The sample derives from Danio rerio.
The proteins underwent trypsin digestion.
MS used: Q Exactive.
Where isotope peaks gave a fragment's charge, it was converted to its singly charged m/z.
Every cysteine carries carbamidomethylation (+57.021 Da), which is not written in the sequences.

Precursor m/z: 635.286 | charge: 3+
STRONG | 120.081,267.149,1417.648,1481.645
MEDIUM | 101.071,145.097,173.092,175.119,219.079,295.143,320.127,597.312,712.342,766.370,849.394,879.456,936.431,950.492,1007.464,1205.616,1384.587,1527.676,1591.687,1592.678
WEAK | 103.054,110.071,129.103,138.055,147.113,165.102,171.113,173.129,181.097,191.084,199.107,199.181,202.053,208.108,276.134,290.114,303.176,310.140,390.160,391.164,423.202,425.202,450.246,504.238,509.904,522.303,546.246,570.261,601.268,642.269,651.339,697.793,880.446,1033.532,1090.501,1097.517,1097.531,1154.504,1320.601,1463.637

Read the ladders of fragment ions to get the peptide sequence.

The uncharged mass of the precursor at m/z 635.286 (3+) is 1902.836 Da.

y fragments, read from the C-terminus, starting with one water and one proton (19.018):
y1 175.119: +156.101 = R
y2 303.176: +128.057 = Q
y3 450.246: +147.070 = F
y4 597.312: +147.066 = F
y5 712.342: +115.030 = D
y6 849.394: +137.052 = H
y7 936.431: +87.037 = S
y8 1007.464: +71.033 = A
y9 1154.504: +147.040 = M(+15.99)
y11 1384.587: +230.083 = a gap (could be E + T, in either order)
y12 1481.645: +97.058 = P
MH+ exceeds the last y ion by 422.20, corresponding to an unassigned stretch

From the N-terminus, the b series, with one proton (1.007) as its origin:
b2 295.143: +294.136 = maybe F + F
b3 423.202: +128.059 = Q

These steps get as far as <294.136>QP<230.083>M[Oxidation]ASHDFFQR, leaving the gaps open.

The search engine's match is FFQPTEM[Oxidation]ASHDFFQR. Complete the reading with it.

294.136: FF, 294.137 by calculation
230.083: TE, 230.090 by calculation
Its calculated mass is 1902.836 Da, and the precursor gives 1902.836.

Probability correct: 99%
Annotation: 175.119 = y1, 303.176 = y2, 450.246 = y3, 597.312 = y4, 712.342 = y5, 849.394 = y6, 425.202 = y6++, 936.431 = y7, 1007.464 = y8, 504.238 = y8++, 1154.504 = y9, 642.269 = y10++, 1384.587 = y11, 1481.645 = y12, 295.143 = b2, 423.202 = b3, 1090.501 = y9-CH4SO, 1320.601 = y11-CH4SO, 1417.648 = y12-CH4SO, 1463.637 = y12-H2O, 1591.687 = y13-H2O, 1592.678 = y13-NH3, 267.149 = a2, 171.113 = int(PT-CO), 181.097 = int(PT-H2O), 191.084 = int(M[Oxidation]A-CO), 199.107 = int(PT), 219.079 = int(M[Oxidation]A), 276.134 = int(FQ), 101.071 = imm. Q, 110.071 = imm. H, 120.081 = imm. F